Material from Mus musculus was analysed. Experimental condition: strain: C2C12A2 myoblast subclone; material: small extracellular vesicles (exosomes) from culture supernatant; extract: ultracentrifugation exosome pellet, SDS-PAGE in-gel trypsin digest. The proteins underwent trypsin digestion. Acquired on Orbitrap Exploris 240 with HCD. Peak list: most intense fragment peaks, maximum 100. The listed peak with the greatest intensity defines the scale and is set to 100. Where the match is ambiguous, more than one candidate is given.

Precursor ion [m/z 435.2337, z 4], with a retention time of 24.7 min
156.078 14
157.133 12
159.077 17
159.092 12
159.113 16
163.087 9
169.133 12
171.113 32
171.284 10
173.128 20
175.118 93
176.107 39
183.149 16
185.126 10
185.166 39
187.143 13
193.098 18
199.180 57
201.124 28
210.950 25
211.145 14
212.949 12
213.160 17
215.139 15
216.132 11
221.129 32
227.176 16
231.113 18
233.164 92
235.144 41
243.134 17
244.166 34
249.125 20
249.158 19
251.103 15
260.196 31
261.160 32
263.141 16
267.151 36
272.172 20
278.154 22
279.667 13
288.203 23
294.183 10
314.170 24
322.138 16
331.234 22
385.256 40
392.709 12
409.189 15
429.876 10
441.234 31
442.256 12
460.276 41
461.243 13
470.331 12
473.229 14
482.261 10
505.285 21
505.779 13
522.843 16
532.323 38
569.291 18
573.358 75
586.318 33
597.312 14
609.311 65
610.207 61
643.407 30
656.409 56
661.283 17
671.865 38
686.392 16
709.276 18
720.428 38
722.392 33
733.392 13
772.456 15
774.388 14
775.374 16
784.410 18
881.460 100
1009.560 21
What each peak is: y1 at 175.118; a2 at 267.151; y2 at 288.203; int. TGY at 322.138; y3 at 385.256; y6++ at 392.709; y7++ at 441.234; y8++ at 505.285; y4 at 532.323; y11++ at 671.865; y12++ at 722.392; y6 at 784.410; y7 at 881.460; y8 at 1009.560
ID: FFTGYIKPHDFPIR
Reliability: confident
Other candidates: none found
Mods: none; Elemental formula: C86H120N20O19; Intensity explained: 24%; Backbone bonds with an ion: 9 of 13; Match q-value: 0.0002; From protein: Beta-1,3-galactosyltransferase 5 (B3galt5, Q9JI67); Location: 177-190; Stretches of unproven order: G4-I6, H9-D10